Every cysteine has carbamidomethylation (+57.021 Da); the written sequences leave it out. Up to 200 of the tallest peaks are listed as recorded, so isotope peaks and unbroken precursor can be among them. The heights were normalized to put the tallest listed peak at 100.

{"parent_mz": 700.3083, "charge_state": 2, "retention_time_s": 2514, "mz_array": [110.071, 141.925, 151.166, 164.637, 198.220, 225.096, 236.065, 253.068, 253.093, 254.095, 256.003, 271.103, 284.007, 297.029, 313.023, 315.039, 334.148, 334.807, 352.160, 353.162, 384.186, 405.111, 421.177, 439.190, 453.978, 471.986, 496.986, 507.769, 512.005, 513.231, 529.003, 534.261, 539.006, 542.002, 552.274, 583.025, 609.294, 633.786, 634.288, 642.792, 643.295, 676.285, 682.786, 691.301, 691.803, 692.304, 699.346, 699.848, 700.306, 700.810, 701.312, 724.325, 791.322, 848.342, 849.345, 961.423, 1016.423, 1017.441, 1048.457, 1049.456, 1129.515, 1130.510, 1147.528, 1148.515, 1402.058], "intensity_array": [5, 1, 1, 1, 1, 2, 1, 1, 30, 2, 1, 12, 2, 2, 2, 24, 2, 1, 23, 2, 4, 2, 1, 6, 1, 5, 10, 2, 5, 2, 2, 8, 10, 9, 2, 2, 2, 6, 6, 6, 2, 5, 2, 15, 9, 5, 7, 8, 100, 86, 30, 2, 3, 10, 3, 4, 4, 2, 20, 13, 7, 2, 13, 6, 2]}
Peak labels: 271.103 = y2, 384.186 = y3, 513.231 = y4, 676.285 = y5, 791.322 = y6, 848.342 = y7, 961.423 = y8, 1048.457 = y9, 1147.528 = y10, 642.792 = y11++, 253.093 = b2, 352.160 = b3, 439.190 = b4, 552.274 = b5, 609.294 = b6, 724.325 = b7, 1016.423 = b9, 1129.515 = b10, 633.786 = b11++, 334.148 = b3-H2O, 421.177 = b4-H2O, 534.261 = b5-H2O, 225.096 = a2, 691.301 = precursor-H2O++, 700.306 = precursor++, 110.071 = immonium H, 254.095 = b2 13C, 353.162 = b3 13C, 634.288 = b11++ 13C, 643.295 = y11++ 13C, 691.803 = precursor-H2O++ 13C, 692.304 = precursor-H2O++ 13C2, 700.810 = precursor++ 13C, 701.312 = precursor++ 13C2, 849.345 = y7 13C, 1049.456 = y9 13C, 1130.510 = b10 13C
Best candidate: DHVSLGDYEIHD
Probability correct: 0.99
Share of listed intensity explained: 80%
Bonds covered: 11 of 11
Species: Homo sapiens
Precursor neutral mass: 1398.602 Da
Order not shown by the fragments: none

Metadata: This sample is of Homo sapiens origin. Spectra were acquired by HCD fragmentation.